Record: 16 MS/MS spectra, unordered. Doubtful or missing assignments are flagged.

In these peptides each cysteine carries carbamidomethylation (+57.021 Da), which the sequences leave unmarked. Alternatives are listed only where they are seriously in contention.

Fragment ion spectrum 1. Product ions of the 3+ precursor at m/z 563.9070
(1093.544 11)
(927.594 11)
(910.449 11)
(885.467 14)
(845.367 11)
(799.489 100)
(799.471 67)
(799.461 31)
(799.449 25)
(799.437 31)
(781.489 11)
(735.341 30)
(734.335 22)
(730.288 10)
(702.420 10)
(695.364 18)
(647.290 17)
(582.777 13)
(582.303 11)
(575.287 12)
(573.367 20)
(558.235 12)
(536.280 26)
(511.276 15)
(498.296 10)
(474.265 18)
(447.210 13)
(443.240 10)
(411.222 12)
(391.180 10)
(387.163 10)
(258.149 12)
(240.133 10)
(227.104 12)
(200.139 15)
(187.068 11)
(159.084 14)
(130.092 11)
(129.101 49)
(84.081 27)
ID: ADAELDDPESEDVER
Confidence: 90%
Other contenders: none found
Fragment annotation:
m/z 734.335: y6
m/z 647.290: y5
m/z 558.235: precursor-NH3+++
m/z 845.367: y7-H2O
m/z 187.068: b2
m/z 730.288: b7

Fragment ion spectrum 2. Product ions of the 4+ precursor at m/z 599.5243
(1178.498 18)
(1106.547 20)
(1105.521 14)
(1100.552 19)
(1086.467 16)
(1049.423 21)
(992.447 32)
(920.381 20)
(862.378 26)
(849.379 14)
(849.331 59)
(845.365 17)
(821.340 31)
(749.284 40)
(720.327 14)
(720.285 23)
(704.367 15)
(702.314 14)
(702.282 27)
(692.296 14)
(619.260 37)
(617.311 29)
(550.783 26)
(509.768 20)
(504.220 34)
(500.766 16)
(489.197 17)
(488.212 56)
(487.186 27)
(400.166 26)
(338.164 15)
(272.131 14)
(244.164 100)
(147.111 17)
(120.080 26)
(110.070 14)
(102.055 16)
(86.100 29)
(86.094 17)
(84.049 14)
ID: SREDMTEAEQIIFDHFSDPK
Confidence: 99%
Other contenders: none found
Fragment annotation:
m/z 244.164: y2
m/z 849.331: b7
m/z 488.212: b4
m/z 619.260: b5
m/z 992.447: y8
m/z 821.340: a7
m/z 487.186: internal-DHFS
m/z 702.282: b6-H2O
m/z 120.080: immonium F
m/z 720.285: b6
m/z 1049.423: b9
m/z 920.381: b8
m/z 845.365: y7
m/z 86.094: immonium L/I
m/z 147.111: y1
m/z 102.055: immonium E
m/z 110.070: immonium H
m/z 702.314: b12++
m/z 1105.521: y9
m/z 692.296: a6

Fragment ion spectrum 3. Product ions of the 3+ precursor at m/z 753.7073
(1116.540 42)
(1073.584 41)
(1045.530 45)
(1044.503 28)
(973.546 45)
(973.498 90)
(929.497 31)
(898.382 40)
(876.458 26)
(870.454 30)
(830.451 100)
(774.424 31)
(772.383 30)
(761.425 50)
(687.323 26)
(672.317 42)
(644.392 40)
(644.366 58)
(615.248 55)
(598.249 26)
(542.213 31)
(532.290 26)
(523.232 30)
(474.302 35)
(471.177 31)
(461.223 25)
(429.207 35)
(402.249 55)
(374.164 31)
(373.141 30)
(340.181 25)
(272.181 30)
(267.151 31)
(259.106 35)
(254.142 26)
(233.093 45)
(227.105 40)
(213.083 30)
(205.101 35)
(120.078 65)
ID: TMILWAPDEESGVWLEQVR
Confidence: 90%
Other contenders: none found
Fragment annotation:
m/z 830.451: y6
m/z 644.366: y5
m/z 402.249: y3
m/z 233.093: b2
m/z 1073.584: y9
m/z 205.101: a2
m/z 772.383: y13++

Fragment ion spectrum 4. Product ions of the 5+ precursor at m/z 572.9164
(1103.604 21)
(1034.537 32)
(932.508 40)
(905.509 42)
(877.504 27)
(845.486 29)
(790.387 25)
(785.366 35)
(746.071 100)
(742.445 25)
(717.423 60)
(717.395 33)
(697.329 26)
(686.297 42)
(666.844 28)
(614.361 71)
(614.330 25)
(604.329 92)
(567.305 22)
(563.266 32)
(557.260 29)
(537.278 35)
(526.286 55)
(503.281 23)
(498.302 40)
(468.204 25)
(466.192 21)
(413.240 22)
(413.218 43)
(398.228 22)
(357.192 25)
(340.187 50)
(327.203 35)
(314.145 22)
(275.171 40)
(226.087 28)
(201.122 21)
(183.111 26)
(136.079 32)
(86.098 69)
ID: VAQNLVGPDNVHVALSLVEYKPELQK
Confidence: 90%
Other contenders: none found
Fragment annotation:
m/z 746.071: y20+++
m/z 614.361: y5
m/z 86.098: immonium L/I
m/z 340.187: internal-PEL
m/z 413.218: b4
m/z 905.509: y7
m/z 275.171: y2
m/z 327.203: internal-NLV
m/z 1034.537: y8
m/z 877.504: y15++
m/z 742.445: y6
m/z 567.305: y9++
m/z 314.145: internal-AQN

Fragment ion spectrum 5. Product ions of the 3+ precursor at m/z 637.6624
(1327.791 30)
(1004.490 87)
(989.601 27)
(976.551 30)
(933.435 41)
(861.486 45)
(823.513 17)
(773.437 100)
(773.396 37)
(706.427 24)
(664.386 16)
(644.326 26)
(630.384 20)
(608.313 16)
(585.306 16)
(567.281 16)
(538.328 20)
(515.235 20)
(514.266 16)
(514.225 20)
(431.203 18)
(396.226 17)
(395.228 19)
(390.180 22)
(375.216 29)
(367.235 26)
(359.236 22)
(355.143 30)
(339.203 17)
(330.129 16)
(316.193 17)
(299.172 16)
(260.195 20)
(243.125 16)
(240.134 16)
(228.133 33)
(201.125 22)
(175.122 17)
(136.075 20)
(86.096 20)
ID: [-17.0265]-QAIVGDINIACPGMLDLK
Confidence: 90%
Other contenders: none found
Fragment annotation:
m/z 773.437: y7
m/z 1004.490: y9
m/z 933.435: y8
m/z 367.235: a4
m/z 260.195: y2
m/z 86.096: immonium L/I
m/z 395.228: b4
m/z 567.281: b6
m/z 299.172: internal-NIA

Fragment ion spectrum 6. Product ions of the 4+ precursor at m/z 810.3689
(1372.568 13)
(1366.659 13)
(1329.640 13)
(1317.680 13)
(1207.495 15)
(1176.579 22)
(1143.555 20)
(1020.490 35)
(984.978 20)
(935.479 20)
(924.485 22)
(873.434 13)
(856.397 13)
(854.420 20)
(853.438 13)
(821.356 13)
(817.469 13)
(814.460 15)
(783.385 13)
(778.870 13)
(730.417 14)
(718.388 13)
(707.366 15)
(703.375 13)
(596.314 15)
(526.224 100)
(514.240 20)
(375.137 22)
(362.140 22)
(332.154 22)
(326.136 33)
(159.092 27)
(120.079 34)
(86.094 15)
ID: [-17.0265]-QDVEALWENMAVIDCFASDHAPHTLEEK
Confidence: 90%
Other contenders: none found
Fragment annotation:
m/z 526.224: b5
m/z 1020.490: y18++
m/z 120.079: immonium F
m/z 326.136: b3
m/z 159.092: immonium W
m/z 1176.579: y10
m/z 375.137: internal-ENM
m/z 924.485: y8
m/z 984.978: y17++
m/z 86.094: immonium L/I
m/z 821.356: y14++
m/z 853.438: y7

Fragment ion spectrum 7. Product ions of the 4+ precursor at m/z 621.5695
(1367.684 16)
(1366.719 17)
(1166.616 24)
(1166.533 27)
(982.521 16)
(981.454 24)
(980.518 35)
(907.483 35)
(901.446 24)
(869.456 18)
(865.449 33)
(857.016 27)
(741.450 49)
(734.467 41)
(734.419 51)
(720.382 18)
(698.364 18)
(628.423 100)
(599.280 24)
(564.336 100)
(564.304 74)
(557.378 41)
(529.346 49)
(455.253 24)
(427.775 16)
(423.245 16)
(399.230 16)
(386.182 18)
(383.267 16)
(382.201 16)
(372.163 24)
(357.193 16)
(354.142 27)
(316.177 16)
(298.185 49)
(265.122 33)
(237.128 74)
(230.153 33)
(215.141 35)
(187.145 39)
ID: TYVLQNSTLPSIWDMGLELFR
Confidence: 60%
Other contenders: anything else (40%)
Fragment annotation:
m/z 237.128: a2
m/z 564.304: y4
m/z 734.419: y6
m/z 265.122: b2
m/z 865.449: y7

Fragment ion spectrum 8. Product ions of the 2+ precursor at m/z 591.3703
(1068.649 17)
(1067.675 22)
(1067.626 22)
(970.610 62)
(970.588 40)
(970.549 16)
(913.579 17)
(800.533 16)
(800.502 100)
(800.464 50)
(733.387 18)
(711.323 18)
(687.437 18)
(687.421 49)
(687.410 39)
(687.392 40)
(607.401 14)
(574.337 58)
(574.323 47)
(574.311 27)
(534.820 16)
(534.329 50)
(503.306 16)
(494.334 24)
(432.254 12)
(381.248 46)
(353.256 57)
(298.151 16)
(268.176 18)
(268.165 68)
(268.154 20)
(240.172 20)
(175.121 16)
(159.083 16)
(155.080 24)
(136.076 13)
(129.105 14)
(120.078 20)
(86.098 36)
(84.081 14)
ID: IPGIIIAASAVR as its M+1 isotope
Confidence: 90%
Other contenders: none found
Fragment annotation:
m/z 800.502: y8
m/z 268.165: b3
m/z 970.610: y10
m/z 574.337: y6
m/z 353.256: a4
m/z 534.329: y11++
m/z 381.248: b4
m/z 687.410: y7
m/z 86.098: immonium L/I
m/z 494.334: b5
m/z 155.080: internal-PG
m/z 1067.675: y11
m/z 240.172: a3
m/z 913.579: y9
m/z 175.121: y1
m/z 432.254: y4

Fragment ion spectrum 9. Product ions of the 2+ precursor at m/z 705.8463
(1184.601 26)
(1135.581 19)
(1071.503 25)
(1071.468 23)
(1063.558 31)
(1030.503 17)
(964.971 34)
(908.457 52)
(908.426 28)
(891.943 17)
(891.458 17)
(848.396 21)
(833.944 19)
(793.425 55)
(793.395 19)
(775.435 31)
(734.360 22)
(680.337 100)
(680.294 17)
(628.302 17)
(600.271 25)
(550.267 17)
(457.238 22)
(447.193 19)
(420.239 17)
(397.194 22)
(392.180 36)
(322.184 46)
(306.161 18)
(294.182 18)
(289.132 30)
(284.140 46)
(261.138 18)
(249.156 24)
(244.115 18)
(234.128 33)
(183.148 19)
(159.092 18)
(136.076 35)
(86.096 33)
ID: EPLYDLPWYSK
Confidence: 99%
Other contenders: none found
Fragment annotation:
m/z 680.337: y5
m/z 793.425: y6
m/z 908.457: y7
m/z 392.180: internal-LYD
m/z 136.076: immonium Y
m/z 86.096: immonium L/I
m/z 1184.601: y9
m/z 600.271: b5-H2O
m/z 1071.503: y8
m/z 159.092: immonium W

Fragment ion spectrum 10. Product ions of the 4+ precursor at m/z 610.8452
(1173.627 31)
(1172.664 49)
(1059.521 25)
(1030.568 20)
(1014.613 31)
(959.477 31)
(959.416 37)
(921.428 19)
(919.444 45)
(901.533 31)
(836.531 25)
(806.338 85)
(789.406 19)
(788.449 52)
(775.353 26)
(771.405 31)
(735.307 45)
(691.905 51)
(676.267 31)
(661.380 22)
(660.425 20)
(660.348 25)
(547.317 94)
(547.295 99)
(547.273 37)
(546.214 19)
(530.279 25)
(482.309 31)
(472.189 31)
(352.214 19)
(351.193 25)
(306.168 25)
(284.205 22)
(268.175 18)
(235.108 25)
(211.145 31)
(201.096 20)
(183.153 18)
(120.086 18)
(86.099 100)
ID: LGLPMGADGFVPLGTLLQLPQFR
Confidence: 90%
Other contenders: none found
Fragment annotation:
m/z 86.099: immonium L/I
m/z 547.295: y4
m/z 788.449: y6
m/z 691.905: y12++
m/z 1172.664: y10
m/z 1014.613: y8
m/z 472.189: internal-PMGAD
m/z 771.405: y6-NH3
m/z 901.533: y7
m/z 959.477: b10
m/z 530.279: y4-NH3
m/z 1030.568: y19++

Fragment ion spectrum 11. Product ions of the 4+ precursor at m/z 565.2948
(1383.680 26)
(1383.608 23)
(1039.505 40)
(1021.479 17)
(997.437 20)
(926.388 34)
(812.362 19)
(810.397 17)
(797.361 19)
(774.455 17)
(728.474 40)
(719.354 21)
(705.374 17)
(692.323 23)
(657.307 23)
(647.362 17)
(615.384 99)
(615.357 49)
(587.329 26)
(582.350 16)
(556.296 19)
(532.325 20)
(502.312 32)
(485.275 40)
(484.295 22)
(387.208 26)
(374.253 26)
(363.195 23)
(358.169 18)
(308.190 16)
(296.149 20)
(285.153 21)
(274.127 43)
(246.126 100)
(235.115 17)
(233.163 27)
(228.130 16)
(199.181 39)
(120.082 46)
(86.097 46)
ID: CLLNTSNHSGVEAFIIQNIK
Confidence: 90%
Other contenders: none found
Fragment annotation:
m/z 246.126: a2
m/z 615.384: y5
m/z 120.082: immonium F
m/z 86.097: immonium L/I
m/z 274.127: b2
m/z 485.275: y4-NH3
m/z 728.474: y6
m/z 387.208: b3
m/z 692.323: b13++
m/z 1383.608: b13
m/z 308.190: y5++

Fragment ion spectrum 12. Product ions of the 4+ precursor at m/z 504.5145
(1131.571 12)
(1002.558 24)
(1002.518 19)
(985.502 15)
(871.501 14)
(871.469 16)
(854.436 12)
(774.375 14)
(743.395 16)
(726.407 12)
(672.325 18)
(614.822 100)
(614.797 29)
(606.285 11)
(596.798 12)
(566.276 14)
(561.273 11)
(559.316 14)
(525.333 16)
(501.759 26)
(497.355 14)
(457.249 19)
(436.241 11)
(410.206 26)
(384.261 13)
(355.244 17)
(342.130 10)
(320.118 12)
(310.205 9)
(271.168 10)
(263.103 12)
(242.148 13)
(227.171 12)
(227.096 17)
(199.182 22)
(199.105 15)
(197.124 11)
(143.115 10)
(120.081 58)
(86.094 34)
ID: ILAGLGFDPEMQNRPTQK
Confidence: 90%
Other contenders: none found
Fragment annotation:
m/z 120.081: immonium F
m/z 86.094: immonium L/I
m/z 614.797: y10++
m/z 501.759: y8++
m/z 410.206: y10+++
m/z 199.182: a2
m/z 1002.518: y8
m/z 672.325: y11++
m/z 525.333: b6
m/z 871.469: y7
m/z 199.105: internal-PT
m/z 985.502: y8-NH3
m/z 566.276: y9++
m/z 774.375: y13++
m/z 242.148: internal-LAG
m/z 1131.571: y9
m/z 263.103: internal-FD
m/z 854.436: y7-NH3
m/z 436.241: y7++
m/z 606.285: y10-NH3++
m/z 342.130: internal-DPE

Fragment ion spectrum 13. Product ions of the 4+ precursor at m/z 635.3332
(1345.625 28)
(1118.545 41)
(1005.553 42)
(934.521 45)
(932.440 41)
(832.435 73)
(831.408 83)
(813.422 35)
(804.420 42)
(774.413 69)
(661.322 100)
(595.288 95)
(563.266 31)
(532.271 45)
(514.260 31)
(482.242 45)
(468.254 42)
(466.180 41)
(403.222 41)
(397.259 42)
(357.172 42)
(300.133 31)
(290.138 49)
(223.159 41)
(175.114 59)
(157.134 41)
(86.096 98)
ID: ALLDQLHTLLSNTDATGLEEIDR
Confidence: 90%
Other contenders: none found
Fragment annotation:
m/z 661.322: y5
m/z 86.096: immonium L/I
m/z 831.408: y7
m/z 774.413: y6
m/z 532.271: y4
m/z 1005.553: b9
m/z 157.134: a2
m/z 1118.545: y10
m/z 813.422: y7-H2O
m/z 514.260: y4-H2O

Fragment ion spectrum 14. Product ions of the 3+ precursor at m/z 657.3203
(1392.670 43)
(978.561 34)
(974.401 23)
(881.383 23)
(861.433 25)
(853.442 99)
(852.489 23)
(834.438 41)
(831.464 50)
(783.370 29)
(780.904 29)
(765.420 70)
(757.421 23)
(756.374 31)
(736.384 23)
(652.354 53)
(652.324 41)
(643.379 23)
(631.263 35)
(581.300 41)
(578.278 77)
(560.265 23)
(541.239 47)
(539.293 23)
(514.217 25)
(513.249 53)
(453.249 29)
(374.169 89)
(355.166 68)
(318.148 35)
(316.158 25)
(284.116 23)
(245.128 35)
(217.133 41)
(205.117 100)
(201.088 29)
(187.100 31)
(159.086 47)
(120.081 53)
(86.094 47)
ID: TTHLAGALSPGEAWPFESV
Confidence: 90%
Other contenders: none found
Fragment annotation:
m/z 205.117: y2
m/z 374.169: internal-PFE
m/z 578.278: y5
m/z 765.420: b8
m/z 120.081: immonium F
m/z 86.094: immonium L/I
m/z 541.239: internal-PGEAW
m/z 1392.670: b14
m/z 834.438: b9-H2O
m/z 581.300: b6
m/z 560.265: y5-H2O

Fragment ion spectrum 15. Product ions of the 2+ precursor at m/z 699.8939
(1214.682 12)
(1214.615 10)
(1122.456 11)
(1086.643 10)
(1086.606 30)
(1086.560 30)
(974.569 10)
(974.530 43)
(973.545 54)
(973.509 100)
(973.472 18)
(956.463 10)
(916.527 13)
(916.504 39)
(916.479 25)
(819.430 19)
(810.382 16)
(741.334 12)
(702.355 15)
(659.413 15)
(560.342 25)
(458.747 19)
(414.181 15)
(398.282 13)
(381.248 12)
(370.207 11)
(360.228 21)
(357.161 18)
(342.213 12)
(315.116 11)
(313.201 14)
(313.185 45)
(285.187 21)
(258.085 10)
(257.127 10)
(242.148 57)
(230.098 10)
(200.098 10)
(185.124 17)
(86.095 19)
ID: IAGAIGPCVSLNVK
Confidence: 99%
Other contenders: none found
Fragment annotation:
m/z 973.509: y9
m/z 242.148: b3
m/z 313.185: b4
m/z 916.504: y8
m/z 1086.606: y10
m/z 560.342: y5
m/z 360.228: y3
m/z 86.095: immonium L/I
m/z 458.747: y8++
m/z 819.430: y7
m/z 357.161: internal-PCV
m/z 414.181: internal-GPCV
m/z 659.413: y6
m/z 342.213: y3-H2O

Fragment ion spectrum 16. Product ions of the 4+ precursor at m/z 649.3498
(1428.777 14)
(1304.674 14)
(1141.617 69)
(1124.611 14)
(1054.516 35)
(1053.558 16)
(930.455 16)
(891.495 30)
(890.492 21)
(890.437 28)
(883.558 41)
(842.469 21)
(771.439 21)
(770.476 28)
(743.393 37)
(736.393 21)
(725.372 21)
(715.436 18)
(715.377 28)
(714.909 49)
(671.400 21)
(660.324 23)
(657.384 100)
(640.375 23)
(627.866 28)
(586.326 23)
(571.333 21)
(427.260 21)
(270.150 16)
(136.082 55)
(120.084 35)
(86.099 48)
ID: DTTKPISFYLSSLEELLAWKPR
Confidence: 90%
Other contenders: none found
Fragment annotation:
m/z 657.384: y5
m/z 1141.617: y9
m/z 714.909: y12++
m/z 86.099: immonium L/I
m/z 883.558: y7
m/z 743.393: b7
m/z 120.084: immonium F
m/z 627.866: y10++
m/z 770.476: y6
m/z 771.439: y13++
m/z 725.372: b7-H2O
m/z 1124.611: y9-NH3
m/z 1428.777: y12

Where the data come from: Sampled organism(s): Homo sapiens. Digest: trypsin. Spectra from TripleTOF 5600.